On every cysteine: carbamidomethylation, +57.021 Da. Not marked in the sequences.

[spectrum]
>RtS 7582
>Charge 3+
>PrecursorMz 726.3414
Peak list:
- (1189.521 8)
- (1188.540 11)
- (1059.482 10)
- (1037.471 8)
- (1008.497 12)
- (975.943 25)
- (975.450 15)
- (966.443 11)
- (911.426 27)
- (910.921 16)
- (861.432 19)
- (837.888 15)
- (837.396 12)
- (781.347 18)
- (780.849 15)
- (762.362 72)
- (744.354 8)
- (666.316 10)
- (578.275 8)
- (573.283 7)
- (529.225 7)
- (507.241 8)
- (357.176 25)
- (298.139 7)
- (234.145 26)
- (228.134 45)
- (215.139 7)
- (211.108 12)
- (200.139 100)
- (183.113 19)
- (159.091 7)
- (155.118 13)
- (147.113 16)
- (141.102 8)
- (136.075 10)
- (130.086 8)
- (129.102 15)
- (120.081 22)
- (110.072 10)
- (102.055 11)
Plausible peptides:
1) NLEFLNN(+0.98)GEHFVPSAGTDSK, 0.85
2) NLEFLN(+0.98)NGEHFVPSAGTDSK, 0.15
Formula: C95H141N25O34
Calculated monoisotopic mass: 2176.0073 Da
Precursor error: -2.3 ppm
Intensity explained: 83%
Protein: Solute carrier organic anion transporter family member 1B3 (SLCO1B3, Q9NPD5)
Residues: 670-689
Precursor neutral mass: 2176.002 Da
Labelled peaks, taking the likeliest candidate: 200.139 a2; 762.362 y8; 228.134 b2; 911.426 y17++ 13C; 234.145 y2; 357.176 b3; 975.943 y18++ 13C; 120.081 imm(F); 861.432 y9; 781.347 y15++ 13C; 910.921 y17++; 147.113 y1; 129.102 y1-H2O; 975.450 y18++; 780.849 y15++; 211.108 b2-NH3; 837.396 y16++; 1008.497 y10; 102.055 imm(E); 966.443 y18-H2O++; 110.072 imm(H); 666.316 y13++; 744.354 y8-H2O; 130.086 y1-NH3; 507.241 y5; 578.275 y6; 529.225 internal PSAGTD; 573.283 y11++

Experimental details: Sample from Homo sapiens. Sample conditions: method: Q Exactive, LC-MS/MS. Ions fragmented via HCD.